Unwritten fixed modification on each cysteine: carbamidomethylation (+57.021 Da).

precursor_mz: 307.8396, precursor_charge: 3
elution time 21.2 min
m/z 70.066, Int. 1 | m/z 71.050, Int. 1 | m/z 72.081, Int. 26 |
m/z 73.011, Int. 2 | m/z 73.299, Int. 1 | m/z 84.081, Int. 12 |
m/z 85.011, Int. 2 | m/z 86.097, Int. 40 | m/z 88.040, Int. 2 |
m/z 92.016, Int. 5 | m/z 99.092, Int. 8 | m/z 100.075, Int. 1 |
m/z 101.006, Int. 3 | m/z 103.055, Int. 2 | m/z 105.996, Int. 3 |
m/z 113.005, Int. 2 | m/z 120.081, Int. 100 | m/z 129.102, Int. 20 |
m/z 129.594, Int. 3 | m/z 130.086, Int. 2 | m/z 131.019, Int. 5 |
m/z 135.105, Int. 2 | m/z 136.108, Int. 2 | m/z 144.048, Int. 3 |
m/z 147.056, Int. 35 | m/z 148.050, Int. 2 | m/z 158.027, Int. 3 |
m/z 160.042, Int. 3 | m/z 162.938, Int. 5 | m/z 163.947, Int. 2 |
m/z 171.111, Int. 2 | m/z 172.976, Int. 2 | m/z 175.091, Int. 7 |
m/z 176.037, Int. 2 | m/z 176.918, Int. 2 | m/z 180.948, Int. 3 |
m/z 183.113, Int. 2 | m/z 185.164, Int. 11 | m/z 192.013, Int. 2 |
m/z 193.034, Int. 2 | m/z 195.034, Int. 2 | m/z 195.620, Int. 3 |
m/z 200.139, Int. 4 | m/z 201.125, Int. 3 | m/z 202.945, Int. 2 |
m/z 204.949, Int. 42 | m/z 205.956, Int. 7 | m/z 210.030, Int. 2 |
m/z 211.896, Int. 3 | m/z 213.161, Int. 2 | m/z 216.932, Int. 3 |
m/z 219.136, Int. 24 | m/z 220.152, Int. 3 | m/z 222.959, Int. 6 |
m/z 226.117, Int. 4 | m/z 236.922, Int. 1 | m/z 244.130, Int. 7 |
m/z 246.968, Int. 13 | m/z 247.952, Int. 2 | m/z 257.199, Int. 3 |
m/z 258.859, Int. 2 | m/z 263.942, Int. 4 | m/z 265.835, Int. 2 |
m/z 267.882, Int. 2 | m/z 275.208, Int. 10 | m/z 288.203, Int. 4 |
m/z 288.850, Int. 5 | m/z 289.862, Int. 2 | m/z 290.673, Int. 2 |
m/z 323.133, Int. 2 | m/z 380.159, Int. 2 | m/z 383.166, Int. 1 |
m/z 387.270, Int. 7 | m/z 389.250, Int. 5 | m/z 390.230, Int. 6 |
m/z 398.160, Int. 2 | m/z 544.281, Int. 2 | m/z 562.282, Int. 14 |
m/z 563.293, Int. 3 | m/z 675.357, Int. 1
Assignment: FVLGDDKK (90%)
Mods: none | Molecular formula: C42H68N10O13 | Calculated monoisotopic mass: 920.4967 Da | Share of listed intensity explained: 46% | Protein's organism: Streptococcus pneumoniae | Measured neutral mass: 920.497 Da | Residues whose order the peaks leave open: F1-V2, G4-D5
Assigned peaks: imm(V) 72.08; imm(K-NH3) 84.08; imm(L/I) 86.10; imm(D) 88.04; imm(F) 120.08; y(1)-H2O 129.10; y(2)-NH3++ 129.59; y(1)-NH3 130.09; y(3)++ 195.62; y(4)-H2O++ 244.13; y(2)-H2O 257.20; y(2) 275.21; y(3) 390.23; y(5)-H2O 544.28; y(5) 562.28; y(6) 675.36

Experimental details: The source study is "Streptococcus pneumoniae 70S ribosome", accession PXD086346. Species: Streptococcus pneumoniae TIGR4. The sample: strain: TIGR4; material: purified 70S ribosome; genotype: wild type; extract: in-gel trypsin digest, three gel slices. Protein digestion was performed with trypsin. Tandem mass spectra were obtained on Q Exactive HF.